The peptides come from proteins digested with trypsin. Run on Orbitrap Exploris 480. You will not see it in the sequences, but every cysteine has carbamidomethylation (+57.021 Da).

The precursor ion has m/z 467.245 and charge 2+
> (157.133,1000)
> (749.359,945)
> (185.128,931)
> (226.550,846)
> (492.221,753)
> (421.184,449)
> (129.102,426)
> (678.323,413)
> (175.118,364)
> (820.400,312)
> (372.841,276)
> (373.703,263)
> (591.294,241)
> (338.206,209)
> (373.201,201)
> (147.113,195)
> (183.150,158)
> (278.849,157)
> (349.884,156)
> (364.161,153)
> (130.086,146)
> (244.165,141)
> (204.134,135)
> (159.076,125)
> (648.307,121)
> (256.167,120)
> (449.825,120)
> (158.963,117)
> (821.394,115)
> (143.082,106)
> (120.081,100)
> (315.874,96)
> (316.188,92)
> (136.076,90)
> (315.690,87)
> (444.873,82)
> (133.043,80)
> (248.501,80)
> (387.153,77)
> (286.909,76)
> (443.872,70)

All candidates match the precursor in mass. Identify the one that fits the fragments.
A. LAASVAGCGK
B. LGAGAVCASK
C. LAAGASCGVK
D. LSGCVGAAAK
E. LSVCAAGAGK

Choose A, LAASVAGCGK.

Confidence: almost certain
Ion assignments: 147.113 = y1+, 204.134 = y2+, 364.161 = y3+, 421.184 = y4+, 492.221 = y5+, 591.294 = y6+, 678.323 = y7+, 749.359 = y8+, 820.400 = y9+, 185.128 = b2+, 256.167 = b3+, 129.102 = y1-H2O+, 130.086 = y1-NH3+, 157.133 = a2+, 143.082 = internal-AA, 159.076 = internal-AS, 133.043 = C(cam) immonium